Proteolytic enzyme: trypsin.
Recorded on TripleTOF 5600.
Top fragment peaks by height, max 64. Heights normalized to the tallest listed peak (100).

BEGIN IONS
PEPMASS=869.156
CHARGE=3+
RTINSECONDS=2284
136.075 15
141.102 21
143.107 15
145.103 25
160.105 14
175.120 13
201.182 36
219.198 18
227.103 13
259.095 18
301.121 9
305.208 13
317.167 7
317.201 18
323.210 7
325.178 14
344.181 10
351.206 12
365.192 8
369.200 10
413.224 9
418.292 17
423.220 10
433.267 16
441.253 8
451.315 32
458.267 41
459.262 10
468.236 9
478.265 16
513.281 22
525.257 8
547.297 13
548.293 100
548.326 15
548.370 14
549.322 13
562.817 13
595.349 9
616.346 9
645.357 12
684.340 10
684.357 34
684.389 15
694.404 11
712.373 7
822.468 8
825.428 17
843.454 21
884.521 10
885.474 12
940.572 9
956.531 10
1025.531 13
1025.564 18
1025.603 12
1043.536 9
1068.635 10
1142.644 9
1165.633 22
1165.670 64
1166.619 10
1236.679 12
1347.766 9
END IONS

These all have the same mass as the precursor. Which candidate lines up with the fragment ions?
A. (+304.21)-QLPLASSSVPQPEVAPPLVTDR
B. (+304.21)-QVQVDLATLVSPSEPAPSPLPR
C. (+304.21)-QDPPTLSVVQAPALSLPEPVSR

Best fit: C
Series b and y, matched ions: 2 for A, 2 for B and 11 for C.

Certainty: confident, 99%
Identified fragments: 175.120 -> y1 | 305.208 -> intact tag | 423.220 -> PEPV internal | 433.267 -> b1 | 441.253 -> y4-NH3 | 458.267 -> y4 | 548.293 -> b2 | 645.357 -> b3 | 684.357 -> y6 | 825.428 -> b5-H2O | 843.454 -> b5 | 956.531 -> b6 | 1025.564 -> b7-H2O | 1142.644 -> b8 | 1165.670 -> y11 | 1236.679 -> y12